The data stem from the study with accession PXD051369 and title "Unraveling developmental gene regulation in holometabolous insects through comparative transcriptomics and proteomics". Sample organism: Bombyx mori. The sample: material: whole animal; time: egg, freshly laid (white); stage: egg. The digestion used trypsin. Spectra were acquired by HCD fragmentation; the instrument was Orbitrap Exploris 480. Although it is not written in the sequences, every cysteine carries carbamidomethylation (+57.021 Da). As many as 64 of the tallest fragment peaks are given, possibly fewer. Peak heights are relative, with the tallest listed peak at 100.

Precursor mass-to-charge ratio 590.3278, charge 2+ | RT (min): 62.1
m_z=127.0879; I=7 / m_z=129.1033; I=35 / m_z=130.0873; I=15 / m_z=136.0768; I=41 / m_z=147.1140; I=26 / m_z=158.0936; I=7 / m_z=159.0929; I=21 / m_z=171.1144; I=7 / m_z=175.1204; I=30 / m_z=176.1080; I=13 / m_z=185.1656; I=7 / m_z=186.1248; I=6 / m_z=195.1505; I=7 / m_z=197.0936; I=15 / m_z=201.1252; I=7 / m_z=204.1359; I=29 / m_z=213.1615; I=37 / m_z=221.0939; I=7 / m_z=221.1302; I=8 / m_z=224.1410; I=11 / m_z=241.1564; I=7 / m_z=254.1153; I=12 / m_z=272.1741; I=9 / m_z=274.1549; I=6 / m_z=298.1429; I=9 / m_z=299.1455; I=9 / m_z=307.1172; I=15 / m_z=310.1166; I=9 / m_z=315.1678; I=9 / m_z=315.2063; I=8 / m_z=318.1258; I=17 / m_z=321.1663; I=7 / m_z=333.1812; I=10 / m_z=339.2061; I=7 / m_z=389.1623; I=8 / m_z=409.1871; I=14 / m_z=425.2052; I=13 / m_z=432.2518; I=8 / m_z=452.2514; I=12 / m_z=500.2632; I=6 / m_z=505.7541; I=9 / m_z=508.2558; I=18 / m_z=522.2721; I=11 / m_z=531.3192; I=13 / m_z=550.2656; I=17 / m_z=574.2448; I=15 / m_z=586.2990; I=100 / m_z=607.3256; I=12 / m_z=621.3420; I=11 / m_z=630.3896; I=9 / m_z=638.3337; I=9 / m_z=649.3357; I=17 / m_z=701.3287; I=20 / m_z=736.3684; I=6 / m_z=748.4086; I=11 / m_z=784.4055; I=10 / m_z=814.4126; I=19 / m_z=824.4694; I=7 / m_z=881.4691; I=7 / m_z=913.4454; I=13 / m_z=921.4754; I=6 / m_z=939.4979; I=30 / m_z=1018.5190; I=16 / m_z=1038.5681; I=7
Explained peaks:
  129.10 y1-H2O
  130.09 y1-NH3
  147.11 y1
  186.12 y2-H2O
  204.14 y2
  213.16 a2
  241.16 b2
  310.12 internal-DGH
  315.17 y3-H2O
  333.18 y3
  409.19 internal-VDGH
  432.25 y4
  522.27 a5
  531.32 y5
  550.27 b5
  621.34 a6
  630.39 y6
  649.34 b6
  748.41 b7
  824.47 y8
  939.50 y9
  1038.57 y10
Sequence: [+42.0106]-VVDGHVVVEGK
P(correct): 90%
Modifications: acetylation on the N-terminus
Calculated monoisotopic mass: 1178.6295 Da
Mass error: +9.7 ppm
Bond coverage: 9 of 10
Order not fixed by the main ion series: G4-H5